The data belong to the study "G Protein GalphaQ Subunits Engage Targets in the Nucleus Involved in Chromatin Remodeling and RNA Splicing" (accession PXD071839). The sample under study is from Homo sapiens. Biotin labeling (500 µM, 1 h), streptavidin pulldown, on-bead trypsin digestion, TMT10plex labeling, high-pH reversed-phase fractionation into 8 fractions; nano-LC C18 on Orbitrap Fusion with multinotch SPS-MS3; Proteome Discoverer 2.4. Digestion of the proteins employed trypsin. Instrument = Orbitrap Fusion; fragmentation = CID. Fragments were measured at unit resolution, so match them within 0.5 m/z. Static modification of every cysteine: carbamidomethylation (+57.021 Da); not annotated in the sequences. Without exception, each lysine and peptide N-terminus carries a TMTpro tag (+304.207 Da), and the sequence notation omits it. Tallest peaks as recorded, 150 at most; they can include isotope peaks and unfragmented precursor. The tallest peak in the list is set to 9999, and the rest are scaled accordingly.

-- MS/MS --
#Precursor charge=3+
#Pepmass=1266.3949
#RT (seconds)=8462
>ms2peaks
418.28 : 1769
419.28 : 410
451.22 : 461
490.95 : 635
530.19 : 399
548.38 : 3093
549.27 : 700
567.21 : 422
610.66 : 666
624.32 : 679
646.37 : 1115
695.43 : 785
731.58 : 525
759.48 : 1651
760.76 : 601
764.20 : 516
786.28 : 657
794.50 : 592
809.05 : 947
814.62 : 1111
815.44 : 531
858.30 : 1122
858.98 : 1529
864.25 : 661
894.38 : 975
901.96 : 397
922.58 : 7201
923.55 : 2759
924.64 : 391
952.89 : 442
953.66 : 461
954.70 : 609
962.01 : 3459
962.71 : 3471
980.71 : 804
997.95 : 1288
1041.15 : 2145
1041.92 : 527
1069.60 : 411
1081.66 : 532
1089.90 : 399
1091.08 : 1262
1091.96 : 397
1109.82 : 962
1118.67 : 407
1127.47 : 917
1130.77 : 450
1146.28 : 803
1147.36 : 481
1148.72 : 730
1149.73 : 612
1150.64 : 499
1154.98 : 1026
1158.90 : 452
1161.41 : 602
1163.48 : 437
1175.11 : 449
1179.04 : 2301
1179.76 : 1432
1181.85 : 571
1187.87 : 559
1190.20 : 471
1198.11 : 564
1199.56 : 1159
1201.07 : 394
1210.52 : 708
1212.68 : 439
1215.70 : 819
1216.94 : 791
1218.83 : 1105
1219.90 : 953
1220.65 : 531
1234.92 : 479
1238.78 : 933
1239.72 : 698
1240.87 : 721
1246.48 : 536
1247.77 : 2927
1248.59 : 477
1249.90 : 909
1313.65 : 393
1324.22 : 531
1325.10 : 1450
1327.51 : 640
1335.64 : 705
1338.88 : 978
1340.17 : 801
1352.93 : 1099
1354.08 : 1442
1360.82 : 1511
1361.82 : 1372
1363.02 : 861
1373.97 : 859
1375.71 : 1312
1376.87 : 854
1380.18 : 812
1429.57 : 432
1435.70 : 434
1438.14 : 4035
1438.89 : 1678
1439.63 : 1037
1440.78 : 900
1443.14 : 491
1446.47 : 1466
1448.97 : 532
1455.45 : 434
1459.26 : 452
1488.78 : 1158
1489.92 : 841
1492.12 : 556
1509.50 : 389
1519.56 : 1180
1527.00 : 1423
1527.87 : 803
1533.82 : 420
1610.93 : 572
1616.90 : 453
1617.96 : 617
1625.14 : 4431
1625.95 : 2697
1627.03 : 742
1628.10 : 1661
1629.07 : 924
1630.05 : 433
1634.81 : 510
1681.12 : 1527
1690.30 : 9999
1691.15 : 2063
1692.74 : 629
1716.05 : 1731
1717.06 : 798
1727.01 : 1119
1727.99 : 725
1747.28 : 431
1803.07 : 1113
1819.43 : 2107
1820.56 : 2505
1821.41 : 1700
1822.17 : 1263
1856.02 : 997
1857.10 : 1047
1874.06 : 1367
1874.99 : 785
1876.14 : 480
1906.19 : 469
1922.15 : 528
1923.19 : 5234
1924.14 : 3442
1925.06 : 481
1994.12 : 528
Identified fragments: 418.28 -> b1 | 419.28 -> b1 13C | 548.38 -> y2 | 549.27 -> y2 13C | 646.37 -> b3 | 759.48 -> b4 | 814.62 -> y9²⁺ | 922.58 -> b5 | 923.55 -> b5 13C | 962.01 -> y12²⁺ | 962.71 -> y3-H2O | 980.71 -> y3 | 997.95 -> y13²⁺ | 1041.15 -> y14²⁺ | 1091.08 -> y15²⁺ | 1109.82 -> y4 | 1148.72 -> b7 | 1149.73 -> b7 13C | 1154.98 -> y16²⁺ | 1218.83 -> y17²⁺ | 1247.77 -> b8 | 1248.59 -> b8 13C | 1325.10 -> y19²⁺ | 1338.88 -> y6 | 1360.82 -> b9 | 1361.82 -> b9 13C | 1438.14 -> y21²⁺ | 1488.78 -> b10 | 1489.92 -> b10 13C | 1519.56 -> y22²⁺ | 1527.00 -> y8 | 1527.87 -> y8 13C | 1610.93 -> y9-NH3 | 1616.90 -> b11 | 1625.14 -> b24²⁺ | 1628.10 -> y9 | 1629.07 -> y9 13C | 1681.12 -> y25-H2O²⁺ | 1690.30 -> y25²⁺ | 1716.05 -> b12 | 1717.06 -> b12 13C | 1727.01 -> y10 | 1727.99 -> y10 13C | 1803.07 -> b13 | 1856.02 -> b14-H2O | 1857.10 -> b14-H2O 13C | 1874.06 -> b14 | 1874.99 -> b14 13C | 1906.19 -> y12-NH3 | 1923.19 -> y12 | 1924.14 -> y12 13C | 1994.12 -> y13
Likeliest peptide: LPMLYPEVIQQVSAPVVTSTTQEKPK picked at isotope +1 (uncertain) / LPMLYPEVIQQVSAPVVTSTTQ(deam)EKPK (outside chance) / LPMLYPEVIQQ(deam)VSAPVVTSTTQEKPK (outside chance)
Source protein: Dual E2 ubiquitin-conjugating enzyme/E3 ubiquitin-protein ligase BIRC6 (BIRC6, Q9NR09)
Residues: 4087-4112
Species: Homo sapiens